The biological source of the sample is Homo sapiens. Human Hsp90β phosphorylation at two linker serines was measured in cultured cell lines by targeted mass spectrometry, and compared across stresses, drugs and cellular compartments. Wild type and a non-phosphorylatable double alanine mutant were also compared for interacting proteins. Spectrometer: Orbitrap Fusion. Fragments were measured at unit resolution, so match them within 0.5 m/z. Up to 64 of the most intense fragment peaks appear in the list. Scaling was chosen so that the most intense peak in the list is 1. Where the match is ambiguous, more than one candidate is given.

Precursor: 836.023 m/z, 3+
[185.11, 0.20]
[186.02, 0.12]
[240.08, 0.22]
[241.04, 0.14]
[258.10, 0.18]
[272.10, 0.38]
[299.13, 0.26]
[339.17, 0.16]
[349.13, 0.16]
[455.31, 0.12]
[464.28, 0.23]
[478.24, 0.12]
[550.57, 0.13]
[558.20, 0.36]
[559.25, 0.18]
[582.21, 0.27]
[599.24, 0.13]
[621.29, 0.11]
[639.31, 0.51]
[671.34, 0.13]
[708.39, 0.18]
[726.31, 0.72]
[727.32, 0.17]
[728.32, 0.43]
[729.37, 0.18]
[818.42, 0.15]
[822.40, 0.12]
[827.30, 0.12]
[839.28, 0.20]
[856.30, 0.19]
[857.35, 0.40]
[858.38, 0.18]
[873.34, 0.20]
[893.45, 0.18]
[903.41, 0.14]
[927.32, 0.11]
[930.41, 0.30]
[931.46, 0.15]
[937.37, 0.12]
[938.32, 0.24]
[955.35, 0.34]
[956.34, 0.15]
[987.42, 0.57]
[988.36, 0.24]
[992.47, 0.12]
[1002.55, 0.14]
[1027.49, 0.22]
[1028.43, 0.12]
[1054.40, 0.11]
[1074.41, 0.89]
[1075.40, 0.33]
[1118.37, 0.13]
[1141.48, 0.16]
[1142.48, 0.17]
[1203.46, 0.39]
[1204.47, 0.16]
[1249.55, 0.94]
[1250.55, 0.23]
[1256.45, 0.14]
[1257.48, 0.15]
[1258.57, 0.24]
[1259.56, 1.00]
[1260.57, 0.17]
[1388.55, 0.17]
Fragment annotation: 185.11 = y_1 +R[+10.0083], 299.13 = y_2 +N, 582.21 = y_5 +PGE, 639.31 = y_6 +G, 726.31 = y_7 +S, 873.34 = y_8 +F, 930.41 = y_9 +G, 987.42 = y_10 +G, 1074.41 = y_11 +S, 1203.46 = y_12 +E, 1388.55 = y_14 +GQ, 240.08 = b_4 2+, 856.30 = b_8, 955.35 = b_9 +V, 1118.37 = b_10 +Y, 621.29 = y_6-H2O, 1054.40 = y_21-H2O 2+, 839.28 = b_8-NH3, 937.37 = b_9-H2O, 938.32 = b_9-NH3, 1002.55 = b_20-H2O 2+, 927.32 = a_9, 478.24 = b_4 or b_9 2+, 727.32 = y_7 isotope, 931.46 = y_9 isotope, 956.34 = b_9 isotope, 988.36 = y_10 isotope, 1075.40 = y_11 isotope, 1204.47 = y_12 isotope
First choice: QDHPSSM[+15.9949]GVYGQESGGFSGPGENR[+10.0083] [0.98]
Modified residues: oxidation on M7 and a heavy SILAC label on R24
Calculated monoisotopic mass: 2505.0490 Da
Explained intensity: 49%
Bonds covered: 14 of 23
Source protein: RNA-binding protein EWS (EWSR1, Q01844)
Location: 269-292
Neutral mass: 2505.047 Da